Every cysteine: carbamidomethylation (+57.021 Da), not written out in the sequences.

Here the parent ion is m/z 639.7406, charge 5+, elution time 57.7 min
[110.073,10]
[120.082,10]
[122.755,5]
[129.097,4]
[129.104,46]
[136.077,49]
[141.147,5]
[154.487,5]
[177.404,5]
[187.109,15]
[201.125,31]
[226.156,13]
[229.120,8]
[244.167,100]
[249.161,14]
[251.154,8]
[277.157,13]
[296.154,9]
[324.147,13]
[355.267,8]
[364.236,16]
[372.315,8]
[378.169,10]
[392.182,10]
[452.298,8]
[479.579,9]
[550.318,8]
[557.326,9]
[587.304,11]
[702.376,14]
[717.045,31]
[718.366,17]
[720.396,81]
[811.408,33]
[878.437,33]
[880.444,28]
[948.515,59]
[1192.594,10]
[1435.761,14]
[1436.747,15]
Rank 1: DLKLSYLDVYLIHWPQGFKSGDDLFPK
Confidence: 90%
Mods: none
Elemental formula: C153H224N34O41
Monoisotopic mass: 3193.6488 Da
Error: +5.6 ppm
Cleavages seen: 8 of 26
Assignments: 110.07 immonium H, 120.08 immonium F, 129.10 y(1)-H2O, 136.08 immonium Y, 201.13 a(2), 226.16 y(2)-H2O, 229.12 b(2), 244.17 y(2), 249.16 int(YL-CO), 251.15 int(IH), 277.16 int(YL), 296.15 int(HW-CO), 324.15 int(HW), 364.24 int(LIH), 378.17 int(DVY), 392.18 int(YLD), 452.30 b(4)-H2O, 550.32 int(LIHW), 557.33 b(5), 702.38 b(6)-H2O, 718.37 y(13)++, 720.40 b(6), 811.41 y(14)++, 878.44 y(8), 948.52 b(8), 1192.59 y(11)-H2O

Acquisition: The specimen is from Homo sapiens. Peptides were generated by digestion with trypsin. The method of fragmentation was HCD.